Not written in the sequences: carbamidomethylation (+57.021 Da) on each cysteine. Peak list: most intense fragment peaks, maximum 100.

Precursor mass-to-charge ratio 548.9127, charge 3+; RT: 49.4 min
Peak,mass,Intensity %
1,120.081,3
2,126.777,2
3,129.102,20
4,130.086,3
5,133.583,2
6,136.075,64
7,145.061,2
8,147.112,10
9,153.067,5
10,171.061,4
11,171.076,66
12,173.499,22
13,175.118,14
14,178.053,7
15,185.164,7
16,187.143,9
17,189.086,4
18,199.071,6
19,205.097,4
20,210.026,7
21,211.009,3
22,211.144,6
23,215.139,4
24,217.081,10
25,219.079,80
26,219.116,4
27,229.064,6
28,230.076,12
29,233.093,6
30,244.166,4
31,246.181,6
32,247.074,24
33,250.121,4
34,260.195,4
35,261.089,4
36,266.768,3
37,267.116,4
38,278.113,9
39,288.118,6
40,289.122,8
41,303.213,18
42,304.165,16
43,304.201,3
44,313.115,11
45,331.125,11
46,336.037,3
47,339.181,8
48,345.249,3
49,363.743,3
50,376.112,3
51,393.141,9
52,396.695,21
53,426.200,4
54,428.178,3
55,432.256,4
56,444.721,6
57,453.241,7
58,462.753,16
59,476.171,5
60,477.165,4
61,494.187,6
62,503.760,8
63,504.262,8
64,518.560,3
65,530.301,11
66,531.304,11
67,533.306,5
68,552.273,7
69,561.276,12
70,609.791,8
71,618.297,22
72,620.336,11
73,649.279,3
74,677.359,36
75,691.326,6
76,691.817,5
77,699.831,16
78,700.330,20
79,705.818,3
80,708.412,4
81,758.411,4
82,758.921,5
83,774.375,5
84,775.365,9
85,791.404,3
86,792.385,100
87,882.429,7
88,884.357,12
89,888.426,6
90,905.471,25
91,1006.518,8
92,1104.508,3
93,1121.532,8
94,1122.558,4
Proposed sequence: DMYNDTLN(deam)GSTEKR
Chance of being right: 0.99
Next best: none close
Elemental formula: C66H105N19O28S
Monoisotopic mass: 1643.7097 Da
Precursor mass error: +4.0 ppm
Explained intensity: 72%
Bond coverage: 12 of 13
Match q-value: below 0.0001
Neutral mass: 1643.716 Da
Order not fixed by the main ion series: D1-M2
Explained peaks: y1+ (175.12), y2+ (303.21), y3+ (432.26), y4+ (533.31), y5+ (620.34), y6+ (677.36), y6++ (339.18), y7+ (792.39), y7++ (396.70), y8+ (905.47), y8++ (453.24), y9+ (1006.52), y9++ (503.76), y10+ (1121.53), y10++ (561.28), y11++ (618.30), y12++ (699.83), b2+ (247.07), y7-H2O+ (774.38), y7-NH3+ (775.37), y8-NH3+ (888.43), y8-NH3++ (444.72), y10-NH3+ (1104.51), y10-H2O++ (552.27), y11-NH3++ (609.79), y12-NH3++ (691.33), b2-H2O+ (229.06), a2+ (219.08), internal GS (145.06), internal ST-H2O (171.08), internal TL-CO (187.14), internal ST (189.09), internal DT-H2O (199.07), internal TL (215.14), internal DT (217.08), internal ND (230.08), internal YN-CO (250.12), internal YN (278.11), internal NDT-H2O (313.12), internal NDT (331.13), internal YND (393.14), internal YNDT (494.19), immonium Y (136.08), y9++ iso1 (504.26), y12++ iso1 (700.33)

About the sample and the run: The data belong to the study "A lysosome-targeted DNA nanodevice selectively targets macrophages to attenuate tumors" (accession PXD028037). Species sampled: Mus musculus. Cells lysed in 4% sodium deoxycholate, reduced with DTT, alkylated with iodoacetamide, trypsin digested overnight, SDC removed by TFA precipitation, desalted on Oasis HLB µElution plate; LC-MS/MS on Orbitrap Fusion Lumos. Protease used: trypsin. Fragmentation was carried out by HCD, with Orbitrap Fusion Lumos as the instrument.